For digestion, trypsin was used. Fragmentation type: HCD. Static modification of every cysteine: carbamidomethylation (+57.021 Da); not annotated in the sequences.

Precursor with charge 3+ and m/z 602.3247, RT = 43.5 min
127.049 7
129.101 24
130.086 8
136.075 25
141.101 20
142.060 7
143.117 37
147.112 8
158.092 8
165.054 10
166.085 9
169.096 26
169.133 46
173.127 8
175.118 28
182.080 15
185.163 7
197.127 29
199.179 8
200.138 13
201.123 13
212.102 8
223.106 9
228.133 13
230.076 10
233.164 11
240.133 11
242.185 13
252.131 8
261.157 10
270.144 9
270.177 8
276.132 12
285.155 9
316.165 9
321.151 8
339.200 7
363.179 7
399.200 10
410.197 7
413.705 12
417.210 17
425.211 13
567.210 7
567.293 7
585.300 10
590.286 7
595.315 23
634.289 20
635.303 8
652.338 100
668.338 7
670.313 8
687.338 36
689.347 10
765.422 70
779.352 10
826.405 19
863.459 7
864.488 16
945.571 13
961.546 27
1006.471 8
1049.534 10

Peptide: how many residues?
A total of 18 residues.

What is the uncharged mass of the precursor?
1803.952 Da, from (m/z − 1.00728) × 3.

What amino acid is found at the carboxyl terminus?
Arginine, i.e. R.

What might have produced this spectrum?
PAFTPATGTPVLGGLSYR, very strong, 99%

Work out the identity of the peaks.
m/z 136.075: Y immonium
m/z 141.101: a2
m/z 158.092: y1-NH3
m/z 169.096: b2
m/z 169.133: internal PV-CO
m/z 173.127: internal LS-CO
m/z 175.118: y1
m/z 197.127: internal PV
m/z 201.123: internal LS
m/z 228.133: internal LGG
m/z 252.131: internal TPA-H2O
m/z 270.144: internal TPA
m/z 270.177: internal VLG
m/z 316.165: b3
m/z 321.151: y2-NH3
m/z 399.200: b4-H2O
m/z 417.210: b4
m/z 425.211: y3
m/z 567.293: b6-H2O
m/z 585.300: b6
m/z 595.315: y5
m/z 652.338: y6
m/z 668.338: b7-H2O
m/z 765.422: y7
m/z 826.405: b9-H2O
m/z 864.488: y8
m/z 961.546: y9

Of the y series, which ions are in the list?
y1, y3, y5, y6, y7, y8 and y9.